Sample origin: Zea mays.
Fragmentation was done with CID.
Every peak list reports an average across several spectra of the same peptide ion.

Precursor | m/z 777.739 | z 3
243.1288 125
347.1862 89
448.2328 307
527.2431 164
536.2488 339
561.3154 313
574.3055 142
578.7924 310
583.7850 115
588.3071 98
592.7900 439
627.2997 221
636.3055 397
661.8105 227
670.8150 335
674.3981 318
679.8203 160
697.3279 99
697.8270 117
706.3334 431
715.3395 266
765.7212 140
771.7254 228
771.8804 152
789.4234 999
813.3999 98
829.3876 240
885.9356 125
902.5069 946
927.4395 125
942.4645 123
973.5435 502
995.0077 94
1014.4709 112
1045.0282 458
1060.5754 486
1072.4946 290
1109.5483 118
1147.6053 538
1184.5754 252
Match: LETSRPENSGLSSALDLLTEAK 0.99
PTMs: none
Monoisotopic mass: 2330.1965 Da
Share of listed intensity explained: 86%
Cleavages seen: 15 of 21
Marked peaks:
- 243.1288: b2
- 347.1862: y3
- 448.2328: y4
- 527.2431: b10-H2O(2+)
- 536.2488: b10(2+)
- 561.3154: y5
- 574.3055: y11(2+)
- 583.7850: b11-H2O(2+)
- 592.7900: b11(2+)
- 627.2997: b12-H2O(2+)
- 636.3055: b12(2+)
- 670.8150: b13-H2O(2+)
- 674.3981: y6
- 679.8203: b13(2+)
- 706.3334: b14-H2O(2+)
- 715.3395: b14(2+)
- 771.7254: prec-H2O(3+)
- 771.8804: b15(2+)
- 789.4234: y7
- 813.3999: b7
- 829.3876: b16(2+)
- 885.9356: b17(2+)
- 902.5069: y8
- 927.4395: b8
- 973.5435: y9
- 1014.4709: b9
- 1045.0282: y20(2+)
- 1060.5754: y10
- 1109.5483: y21(2+)
- 1147.6053: y11
- 1184.5754: b11